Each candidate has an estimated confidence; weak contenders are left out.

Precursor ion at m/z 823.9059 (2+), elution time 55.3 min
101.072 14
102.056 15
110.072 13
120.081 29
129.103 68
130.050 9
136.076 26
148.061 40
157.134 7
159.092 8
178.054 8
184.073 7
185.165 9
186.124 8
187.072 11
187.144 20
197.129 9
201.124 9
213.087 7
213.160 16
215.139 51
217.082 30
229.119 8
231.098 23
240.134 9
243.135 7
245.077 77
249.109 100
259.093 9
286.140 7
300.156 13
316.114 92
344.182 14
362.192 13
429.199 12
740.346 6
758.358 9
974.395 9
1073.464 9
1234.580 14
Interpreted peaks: 102.06: Imm-E | 130.05: y1-18 | 148.06: y1 | 185.17: internal VL-28 | 187.07: internal EG | 187.14: internal IT-28 | 197.13: internal IT-18 | 213.16: internal VL | 215.14: internal IT | 217.08: a2 | 231.10: y2-18 | 245.08: b2 | 249.11: y2 | 259.09: internal EE | 286.14: internal EGV | 316.11: b3 | 344.18: y3-18 | 362.19: y3 | 429.20: b4 | 974.40: b9 | 1073.46: b10
Candidate peptides:
#1 DEAITEEEGVLVLTE [secure, 99%]
Monoisotopic mass: 1645.7934 Da; Bonds covered: 8 of 14; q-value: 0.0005; Observed mass: 1645.797 Da; Order taken from the database: D1-E2, T5-G9, L11-V12

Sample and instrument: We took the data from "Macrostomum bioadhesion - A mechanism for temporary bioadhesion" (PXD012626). Sample from Macrostomum lignano. Conditions of this sample: strain: DV1; material: tail tissue; extract: deglycosylated. Proteins were digested with Lys-N. Spectra from Q Exactive, fragmentation method HCD.